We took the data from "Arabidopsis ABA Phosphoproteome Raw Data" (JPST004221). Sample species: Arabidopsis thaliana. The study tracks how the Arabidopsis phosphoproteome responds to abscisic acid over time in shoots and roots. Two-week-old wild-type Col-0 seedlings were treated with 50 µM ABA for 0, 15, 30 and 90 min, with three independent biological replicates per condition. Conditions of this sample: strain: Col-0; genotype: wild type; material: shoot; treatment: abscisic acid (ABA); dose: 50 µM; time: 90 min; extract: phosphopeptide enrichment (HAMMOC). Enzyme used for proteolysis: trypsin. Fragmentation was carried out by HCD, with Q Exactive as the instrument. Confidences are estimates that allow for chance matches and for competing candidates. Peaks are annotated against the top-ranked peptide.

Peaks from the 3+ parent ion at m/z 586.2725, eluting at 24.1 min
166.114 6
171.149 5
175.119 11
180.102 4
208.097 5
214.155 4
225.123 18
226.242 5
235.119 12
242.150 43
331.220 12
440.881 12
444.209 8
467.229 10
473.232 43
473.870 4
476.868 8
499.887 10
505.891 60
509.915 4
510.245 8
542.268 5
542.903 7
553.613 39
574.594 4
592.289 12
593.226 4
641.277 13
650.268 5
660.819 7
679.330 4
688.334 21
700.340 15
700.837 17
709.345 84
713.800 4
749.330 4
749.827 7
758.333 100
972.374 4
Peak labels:
166.114 → y(2)^2+
175.119 → y(1)
214.155 → a(2)
225.123 → b(2)-NH3
235.119 → int PH
242.150 → b(2)
331.220 → y(2)
505.891 → y(12)^3+
553.613 → prec-H3PO4^3+
592.289 → y(10)-H3PO4^2+
641.277 → y(10)^2+
650.268 → int PHGGWD
660.819 → y(11)-H3PO4^2+
709.345 → y(12)-H3PO4^2+
713.800 → b(12)^2+
749.330 → y(12)-H2O^2+
749.827 → y(12)-NH3^2+
758.333 → y(12)^2+
Leading candidate: LQPHGGWDRS[+79.9663]PDRR
Match probability: 0.90
PTMs: phosphorylation on S10
Error: +0.1 ppm
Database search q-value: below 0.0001
Neutral mass: 1755.796 Da
Stretches of unproven order: L1-Q2, P3-H4, G5-D12